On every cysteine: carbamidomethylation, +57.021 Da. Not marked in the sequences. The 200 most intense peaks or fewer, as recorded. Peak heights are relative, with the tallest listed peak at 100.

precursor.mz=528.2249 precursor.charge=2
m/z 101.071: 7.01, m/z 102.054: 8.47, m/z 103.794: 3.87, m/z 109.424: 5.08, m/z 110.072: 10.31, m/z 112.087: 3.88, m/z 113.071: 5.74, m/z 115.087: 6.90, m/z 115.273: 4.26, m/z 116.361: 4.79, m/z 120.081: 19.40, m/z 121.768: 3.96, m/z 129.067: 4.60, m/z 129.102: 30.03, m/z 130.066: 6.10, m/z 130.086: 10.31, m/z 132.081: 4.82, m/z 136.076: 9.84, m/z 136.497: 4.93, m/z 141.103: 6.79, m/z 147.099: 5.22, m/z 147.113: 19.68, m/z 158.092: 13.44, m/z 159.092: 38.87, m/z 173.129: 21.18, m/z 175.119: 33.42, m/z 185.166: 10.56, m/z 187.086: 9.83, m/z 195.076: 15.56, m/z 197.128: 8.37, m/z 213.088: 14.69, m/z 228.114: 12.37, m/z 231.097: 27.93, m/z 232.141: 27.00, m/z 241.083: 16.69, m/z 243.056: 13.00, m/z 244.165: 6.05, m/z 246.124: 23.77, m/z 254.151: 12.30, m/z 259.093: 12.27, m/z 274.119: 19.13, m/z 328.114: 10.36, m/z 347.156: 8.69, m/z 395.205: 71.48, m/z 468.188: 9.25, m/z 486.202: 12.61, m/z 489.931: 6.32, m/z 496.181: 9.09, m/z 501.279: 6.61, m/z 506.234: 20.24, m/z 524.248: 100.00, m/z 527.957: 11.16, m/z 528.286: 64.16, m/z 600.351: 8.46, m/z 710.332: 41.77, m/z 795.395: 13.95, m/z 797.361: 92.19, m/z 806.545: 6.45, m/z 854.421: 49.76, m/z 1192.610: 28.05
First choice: EESWEYGR
Posterior probability: 99%
Modifications: none
Chemical formula: C46H62N12O17
Theoretical neutral mass: 1054.4356 Da
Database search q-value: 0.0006
Source protein: Putative RNA-binding protein Luc7-like 1 (Luc7l, Q9CYI4)
Residues whose order the peaks leave open: none
Matched peaks:
102.054 a1
112.087 imm. R-NH3
136.076 imm. Y
158.092 y1-NH3
159.092 imm. W
175.119 y1
231.097 a2
232.141 y2
241.083 b2-H2O
246.124 int(SW-CO)
259.093 b2
274.119 int(SW)
328.114 b3-H2O
347.156 y5-NH3++
395.205 y3
506.234 y4-H2O
524.248 y4
710.332 y5
797.361 y6

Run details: The study's record names Homo sapiens and Mus musculus. The study identifies proteins interacting with WSB2 in mouse testes and in a human spermatogonia cell line. Lysates were immunoprecipitated with an anti-WSB2 antibody or control IgG and the co-precipitated proteins identified by label-free LC-MS/MS. Sample conditions: material: testis lysate; treatment: anti-WSB2 pull-down. Proteins were proteolysed with trypsin. What were the spectra measured on? Orbitrap Fusion Lumos. Peaks come from MaxQuant's processed lists, in which most multiply charged fragments are given as 1+.